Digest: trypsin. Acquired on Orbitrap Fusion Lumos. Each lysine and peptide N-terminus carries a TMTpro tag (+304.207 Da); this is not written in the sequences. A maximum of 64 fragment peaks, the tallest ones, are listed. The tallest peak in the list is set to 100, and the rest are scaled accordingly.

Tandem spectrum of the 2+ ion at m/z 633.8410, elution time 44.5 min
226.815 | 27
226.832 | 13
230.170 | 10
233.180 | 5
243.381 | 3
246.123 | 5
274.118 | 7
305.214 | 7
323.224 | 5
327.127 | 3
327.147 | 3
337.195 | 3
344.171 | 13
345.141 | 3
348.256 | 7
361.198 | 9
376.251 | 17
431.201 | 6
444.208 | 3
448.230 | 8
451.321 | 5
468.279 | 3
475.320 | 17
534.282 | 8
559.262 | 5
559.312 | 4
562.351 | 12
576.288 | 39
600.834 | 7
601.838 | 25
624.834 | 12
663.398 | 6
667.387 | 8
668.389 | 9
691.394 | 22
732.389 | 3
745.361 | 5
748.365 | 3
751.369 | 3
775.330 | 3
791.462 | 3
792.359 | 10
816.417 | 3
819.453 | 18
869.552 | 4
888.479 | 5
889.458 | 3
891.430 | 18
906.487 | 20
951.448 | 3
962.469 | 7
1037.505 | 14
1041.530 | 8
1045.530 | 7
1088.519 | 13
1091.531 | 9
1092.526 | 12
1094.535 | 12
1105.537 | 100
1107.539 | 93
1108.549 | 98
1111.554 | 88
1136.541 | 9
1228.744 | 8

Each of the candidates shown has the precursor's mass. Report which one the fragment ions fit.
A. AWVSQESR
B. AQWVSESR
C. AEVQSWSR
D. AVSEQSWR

D fits best. Matched b and y ions by option: 2 for A, 2 for B, 4 for C and 11 for D.

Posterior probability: 99%
Peak assignments:
576.288  y4
691.394  b4
906.487  b6
891.430  y7
819.453  b5
376.251  b1
475.320  b2
344.171  y2-NH3
562.351  b3
624.834  precursor-H2O 2+
792.359  y6
361.198  y2
448.230  y3
305.214  whole tag
348.256  a1
431.201  y3-NH3
663.398  a4
559.262  y4-NH3
888.479  b6-H2O
791.462  a5
345.141  int(SEQ)
327.127  int(SEQ-H2O)
444.208  int(VSEQ)
889.458  b6-NH3
775.330  y6-NH3